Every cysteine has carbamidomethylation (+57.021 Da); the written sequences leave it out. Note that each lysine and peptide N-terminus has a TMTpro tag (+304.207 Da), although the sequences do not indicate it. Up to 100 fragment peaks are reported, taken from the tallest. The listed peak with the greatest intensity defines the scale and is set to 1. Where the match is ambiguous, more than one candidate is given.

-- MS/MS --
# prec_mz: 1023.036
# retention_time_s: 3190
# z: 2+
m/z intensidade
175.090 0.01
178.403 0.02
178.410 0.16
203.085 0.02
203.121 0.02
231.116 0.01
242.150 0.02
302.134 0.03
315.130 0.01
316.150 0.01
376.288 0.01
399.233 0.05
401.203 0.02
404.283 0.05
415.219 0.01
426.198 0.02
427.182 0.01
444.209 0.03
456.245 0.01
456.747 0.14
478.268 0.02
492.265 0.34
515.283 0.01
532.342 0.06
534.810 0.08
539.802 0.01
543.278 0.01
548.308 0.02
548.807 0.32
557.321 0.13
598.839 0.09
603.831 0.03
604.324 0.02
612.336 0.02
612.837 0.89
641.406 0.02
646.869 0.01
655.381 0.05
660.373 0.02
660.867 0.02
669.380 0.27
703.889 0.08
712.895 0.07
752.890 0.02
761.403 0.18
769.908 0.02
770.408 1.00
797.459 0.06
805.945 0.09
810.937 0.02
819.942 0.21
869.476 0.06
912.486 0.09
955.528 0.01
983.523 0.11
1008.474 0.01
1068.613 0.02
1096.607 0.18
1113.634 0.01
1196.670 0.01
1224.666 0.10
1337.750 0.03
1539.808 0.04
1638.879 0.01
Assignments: 404.283 is b1 +V, 532.342 is b2 +Q, 797.459 is b4 +HQ, 912.486 is b5 +D, 983.523 is b6 +A, 1096.607 is b7 +L, 1224.666 is b8 +Q, 612.837 is b8^2, 1337.750 is b9 +I, 669.380 is b9^2, 712.895 is b10^2 +S, 1539.808 is b11 +D, 770.408 is b11^2, 1638.879 is b12 +V, 819.942 is b12^2, 869.476 is b13^2 +V, 603.831 is b8-H2O^2, 604.324 is b8-NH3^2, 660.373 is b9-H2O^2, 660.867 is b9-NH3^2, 703.889 is b10-H2O^2, 761.403 is b11-H2O^2, 810.937 is b12-H2O^2, 376.288 is a1, 641.406 is a3, 955.528 is a6, 1068.613 is a7, 1196.670 is a8, 175.090 is internal MA-CO, 203.085 is internal MA, 203.121 is internal VM-CO, 231.116 is internal VM, 242.150 is internal LQ, 302.134 is internal SDV, 315.130 is internal QDA, 316.150 is internal ISD, 401.203 is internal SDVV, 415.219 is internal ISDV, 444.209 is internal QISD
Candidate peptides:
#1 VQHQDALQISDVVMAS 99%
PTMs: only the fixed ones
Molecular formula: C81[13C]7H146N22[15N]2O29S
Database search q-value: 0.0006
Organism: Homo sapiens
Peptide ends: one end was not made by the enzyme
Order taken from the database: H3-Q4, M14-S16

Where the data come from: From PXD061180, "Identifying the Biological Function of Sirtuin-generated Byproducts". The sample is from Homo sapiens. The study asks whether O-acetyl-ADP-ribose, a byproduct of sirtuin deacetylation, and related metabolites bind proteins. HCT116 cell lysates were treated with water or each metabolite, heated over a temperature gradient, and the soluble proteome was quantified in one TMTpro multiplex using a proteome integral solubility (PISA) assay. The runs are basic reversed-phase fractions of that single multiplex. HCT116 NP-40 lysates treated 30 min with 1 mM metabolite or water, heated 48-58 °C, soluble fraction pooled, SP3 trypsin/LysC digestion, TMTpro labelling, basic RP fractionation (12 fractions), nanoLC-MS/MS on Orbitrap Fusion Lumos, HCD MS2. The protease here was trypsin. Setup: Orbitrap Fusion Lumos, HCD.